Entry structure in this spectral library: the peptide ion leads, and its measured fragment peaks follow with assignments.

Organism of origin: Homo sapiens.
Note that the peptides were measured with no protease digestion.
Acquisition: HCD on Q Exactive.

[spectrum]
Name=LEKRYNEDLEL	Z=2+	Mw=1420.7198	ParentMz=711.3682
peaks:
(101.0712,44)
(102.0555,181) (imm E)
(104.0708,160)
(110.0717,40)
(120.0811,267)
(122.0815,133)
(129.0928,39)
(129.1023,555)
(132.1020,401) (y(1))
(133.0860,42)
(136.0756,167) (imm Y)
(147.1018,209)
(149.0810,35)
(166.0857,43)
(172.0975,35)
(173.0923,39)
(187.0719,32)
(197.1286,112)
(201.0870,42)
(201.1243,164) (internal-DL-CO)
(202.1075,35)
(203.1022,32)
(205.1181,95)
(215.1390,379) (a(2))
(217.0813,48)
(218.1495,129)
(229.1186,156) (internal-DL)
(231.0978,134)
(240.1345,83)
(241.0826,42)
(243.1339,999) (b(2))
(257.1963,45)
(259.0919,133)
(261.1431,141) (y(2))
(276.1357,61)
(276.1808,373)
(346.2448,94)
(371.2268,38) (b(3))
(441.2667,78)
(467.2416,42) (b(7) 2+)
(480.2589,30)
(515.7511,88) (b(8)-H2O 2+)
(524.7568,482) (b(8) 2+)
(539.8063,237)
(544.8120,41)
(546.7923,41)
(553.3003,42)
(553.8184,203)
(555.2886,29)
(558.7921,35)
(560.8171,35)
(561.3037,439)
(567.3057,233)
(570.3093,558)
(570.8098,630)
(572.2960,40) (b(9)-H2O 2+)
(572.7866,141) (b(9)-NH3 2+)
(580.2763,101)
(581.3005,368) (b(9) 2+)
(586.3302,34)
(589.2753,58)
(590.3021,122) (y(9) 2+)
(596.3188,37)
(598.3308,122)
(604.8293,602)
(606.3959,47)
(614.2996,40)
(623.3057,44)
(625.2839,35)
(631.8232,124)
(636.8124,105) (b(10)-H2O 2+)
(637.3090,117) (b(10)-NH3 2+)
(645.8191,673) (b(10) 2+)
(654.8259,106) (y(10) 2+)
(663.2787,39)
(683.4125,108)
(694.3284,40)
(702.3575,149) (prec-H2O 2+)
(703.3475,84)
(800.3597,30)
(804.4216,77)
(806.3857,33)
(881.5211,43)
(919.4595,97)
(921.4320,29)
(933.4741,107) (b(7))
(951.5045,79)
(966.4600,30)
(970.5768,31)
(983.3678,108)
(1030.4968,38) (b(8)-H2O)
(1031.4675,86) (b(8)-NH3)
(1032.4912,30)
(1046.5234,80)
(1047.5398,31)
(1048.5052,482) (b(8))
(1161.5956,318) (b(9))
(1177.5439,48)
(1179.5981,34) (y(9))
(1290.6298,98) (b(10))
P(correct): 99%

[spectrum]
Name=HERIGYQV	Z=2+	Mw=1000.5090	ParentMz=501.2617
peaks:
(70.0659,140)
(72.0815,918) (imm V)
(74.0607,65)
(84.0449,183) (imm E-H2O)
(84.0813,285)
(86.0970,999) (imm L/I)
(90.0555,69)
(101.0713,162) (imm Q)
(102.0553,169) (imm E)
(104.0710,108)
(110.0716,632) (imm H)
(118.0865,143) (y(1))
(120.0807,54)
(122.0813,102)
(129.1023,551)
(132.1019,550)
(136.0756,186) (imm Y)
(138.0662,43)
(147.0761,39)
(155.0813,59)
(157.1333,38)
(159.0765,142)
(171.1131,64)
(173.0920,263)
(183.0768,40)
(183.1131,40)
(187.0716,54)
(199.1079,44)
(200.1030,92)
(201.0869,321)
(201.1233,287)
(203.1389,383)
(215.1389,191)
(228.1342,86) (y(2)-H2O)
(229.1182,355) (y(2)-NH3)
(231.0989,46)
(233.1496,55)
(239.1134,55) (a(2))
(240.1346,68)
(243.1335,123)
(246.1450,48) (y(2))
(258.1085,51)
(260.1953,41)
(267.1086,112) (b(2))
(300.1549,98)
(329.1806,99)
(330.2040,44)
(336.1812,67)
(364.6953,93)
(378.6926,108) (b(6) 2+)
(385.7318,95)
(387.2064,130)
(399.7268,80)
(421.2503,82)
(426.7345,40)
(428.7248,259)
(435.2465,140)
(440.2137,41)
(442.2880,41)
(442.7224,558) (b(7) 2+)
(444.7416,83)
(451.7278,178)
(456.2849,39)
(483.2635,67)
(492.2737,113)
(492.7442,254) (prec-NH3 2+)
(544.3489,48)
(568.2702,42)
(586.2818,58)
(593.3160,47) (b(5))
(600.3311,48)
(614.3517,55)
(627.3421,48)
(685.3546,45)
(699.3795,63)
(713.4234,109)
(728.3828,73) (a(6))
(735.4141,119) (y(6))
(739.3604,48) (b(6)-NH3)
(742.3685,84)
(756.3822,282) (b(6))
(758.4843,55)
(759.3919,116)
(760.4047,42)
(770.4264,55)
(772.4243,65)
(783.4434,59)
(785.4248,40)
(798.4537,126)
(799.3837,39)
(800.4549,85)
(801.4458,83)
(847.4382,38) (y(7)-NH3)
(864.4561,271) (y(7))
(869.4840,80)
(870.4662,68)
(871.4937,67)
(884.4399,94) (b(7))
(885.4300,86)
(888.4398,41)
P(correct): 99%